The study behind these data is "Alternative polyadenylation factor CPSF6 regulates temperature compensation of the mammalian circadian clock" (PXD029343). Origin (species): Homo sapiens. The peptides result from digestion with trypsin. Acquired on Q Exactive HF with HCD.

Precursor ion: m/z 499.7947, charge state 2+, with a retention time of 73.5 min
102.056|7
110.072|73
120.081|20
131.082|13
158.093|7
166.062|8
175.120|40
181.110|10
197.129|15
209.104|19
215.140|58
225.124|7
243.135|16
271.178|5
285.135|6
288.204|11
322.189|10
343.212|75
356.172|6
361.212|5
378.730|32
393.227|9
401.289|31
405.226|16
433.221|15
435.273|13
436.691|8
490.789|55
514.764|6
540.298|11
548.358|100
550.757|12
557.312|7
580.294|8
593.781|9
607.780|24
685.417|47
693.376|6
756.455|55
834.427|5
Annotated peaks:
y1	175.120
y2	288.204
y3	401.289
y4	548.358
y5	685.417
y5 2+	343.212
y6	756.455
y6 2+	378.730
y7 2+	435.273
b2	243.135
y1-NH3	158.093
y2-NH3	271.178
b2-H2O	225.124
b4-H2O	433.221
b5-H2O	580.294
b6-H2O	693.376
a1	102.056
a2	215.140
p-H2O 2+	490.789
int. AH-CO	181.110
int. AH	209.104
int. HF	285.135
int. LAH	322.189
int. AHF	356.172
immonium H	110.072
immonium F	120.081
Putative peptide: ELAHFLLR
Chance of being right: 0.99
Other candidates: n/a
Mods: none
Bond coverage: 7 of 7
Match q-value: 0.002
Protein: Melanoma-associated antigen 4 (MAGEA4, P43358)
Protein's organism: Homo sapiens
Neutral mass: 997.575 Da
Cleavage: one end was not made by the enzyme
Order not shown by the fragments: none